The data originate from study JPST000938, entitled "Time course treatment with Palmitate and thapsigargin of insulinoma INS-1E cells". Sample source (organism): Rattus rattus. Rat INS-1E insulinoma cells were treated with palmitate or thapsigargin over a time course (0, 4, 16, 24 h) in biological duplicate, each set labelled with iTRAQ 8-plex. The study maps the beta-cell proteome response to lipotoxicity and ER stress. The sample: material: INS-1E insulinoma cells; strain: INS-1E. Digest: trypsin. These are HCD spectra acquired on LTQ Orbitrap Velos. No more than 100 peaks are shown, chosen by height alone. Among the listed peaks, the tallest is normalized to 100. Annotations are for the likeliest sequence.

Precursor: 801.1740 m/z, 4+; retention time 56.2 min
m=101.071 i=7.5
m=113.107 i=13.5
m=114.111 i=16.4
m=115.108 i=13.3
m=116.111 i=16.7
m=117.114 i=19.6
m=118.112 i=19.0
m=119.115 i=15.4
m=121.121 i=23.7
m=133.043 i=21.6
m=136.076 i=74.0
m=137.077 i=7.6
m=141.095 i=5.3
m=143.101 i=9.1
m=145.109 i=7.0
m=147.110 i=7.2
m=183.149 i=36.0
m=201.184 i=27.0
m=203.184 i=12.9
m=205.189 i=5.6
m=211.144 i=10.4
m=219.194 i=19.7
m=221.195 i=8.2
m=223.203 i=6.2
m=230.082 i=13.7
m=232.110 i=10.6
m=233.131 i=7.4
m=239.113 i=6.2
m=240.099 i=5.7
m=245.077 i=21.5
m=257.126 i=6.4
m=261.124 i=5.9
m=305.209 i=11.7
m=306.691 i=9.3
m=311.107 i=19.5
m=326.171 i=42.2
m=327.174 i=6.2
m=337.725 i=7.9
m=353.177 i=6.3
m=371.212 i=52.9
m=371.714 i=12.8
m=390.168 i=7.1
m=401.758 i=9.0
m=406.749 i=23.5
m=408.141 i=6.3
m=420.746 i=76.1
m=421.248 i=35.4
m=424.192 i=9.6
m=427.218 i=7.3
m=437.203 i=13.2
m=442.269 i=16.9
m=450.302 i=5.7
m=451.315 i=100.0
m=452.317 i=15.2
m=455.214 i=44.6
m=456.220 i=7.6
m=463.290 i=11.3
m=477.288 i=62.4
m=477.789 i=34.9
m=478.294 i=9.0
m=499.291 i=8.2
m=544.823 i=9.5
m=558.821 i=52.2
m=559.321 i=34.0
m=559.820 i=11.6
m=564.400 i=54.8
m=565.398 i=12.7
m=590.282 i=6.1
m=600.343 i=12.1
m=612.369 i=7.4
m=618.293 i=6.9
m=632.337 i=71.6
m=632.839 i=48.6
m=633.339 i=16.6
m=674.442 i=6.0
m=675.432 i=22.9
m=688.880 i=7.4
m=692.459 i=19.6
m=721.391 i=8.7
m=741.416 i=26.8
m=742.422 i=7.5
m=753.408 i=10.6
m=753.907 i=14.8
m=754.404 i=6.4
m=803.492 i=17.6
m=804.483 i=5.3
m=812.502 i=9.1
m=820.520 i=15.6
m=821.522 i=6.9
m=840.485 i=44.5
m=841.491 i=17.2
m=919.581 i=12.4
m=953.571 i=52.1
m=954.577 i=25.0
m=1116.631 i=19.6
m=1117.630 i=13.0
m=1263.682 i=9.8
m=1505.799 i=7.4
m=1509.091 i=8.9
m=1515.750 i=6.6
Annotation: 101.071 (immonium Q); 113.107 (reporter ion); 114.111 (reporter ion); 115.108 (reporter ion); 116.111 (reporter ion); 117.114 (reporter ion); 118.112 (reporter ion); 119.115 (reporter ion); 121.121 (reporter ion); 133.043 (immonium C(cam)); 136.076 (immonium Y); 137.077 (immonium Y iso1); 183.149 (int PI-28); 211.144 (int PI); 233.131 (int M[+15.9949]I-28); 245.077 (int DE); 257.126 (int QQ); 261.124 (int M[+15.9949]I); 305.209 (cleaved tag); 306.691 (b3(2+)); 311.107 (int YM[+15.9949]); 326.171 (int PID); 327.174 (int PID iso1); 371.212 (b4(2+)); 371.714 (b4(2+) iso1); 390.168 (int M[+15.9949]IE); 408.141 (int DEY); 420.746 (b5(2+)); 421.248 (b5(2+) iso1); 424.192 (int IYM[+15.9949]); 442.269 (b1); 451.315 (y1); 452.317 (y1 iso1); 455.214 (int EPID); 456.220 (int EPID iso1); 477.288 (b6(2+)); 477.789 (b6(2+) iso1); 478.294 (b6(2+) iso2); 499.291 (b2); 558.821 (b7(2+)); 559.321 (b7(2+) iso1); 559.820 (b7(2+) iso2); 564.400 (y2); 565.398 (y2 iso1); 612.369 (b3); 632.337 (b8(2+)); 632.839 (b8(2+) iso1); 633.339 (b8(2+) iso2); 674.442 (y3-18); 675.432 (y3-17); 688.880 (b9(2+)); 692.459 (y3); 741.416 (b4); 742.422 (b4 iso1); 753.408 (b10(2+)); 753.907 (b10(2+) iso1); 754.404 (b10(2+) iso2); 803.492 (y4-17); 804.483 (y4-17 iso1); 820.520 (y4); 821.522 (y4 iso1); 840.485 (b5); 841.491 (b5 iso1); 919.581 (y5); 953.571 (b6); 954.577 (b6 iso1); 1116.631 (b7); 1117.630 (b7 iso1); 1505.799 (b10)
Putative peptide: [+304.2054]-HGLEVIYM[+15.9949]IEPIDEYC[+57.0215]VQQLK[+304.2054] (confidence 99%)
Mods: an iTRAQ 8-plex tag on the N-terminus, oxidation on M8, carbamidomethylation on C16 and an iTRAQ 8-plex tag on K21
Calculated monoisotopic mass: 3200.6711 Da
Mass error: -1.3 ppm
Explained intensity: 84%
Backbone bonds with an ion: 15 of 20
Observed mass: 3200.667 Da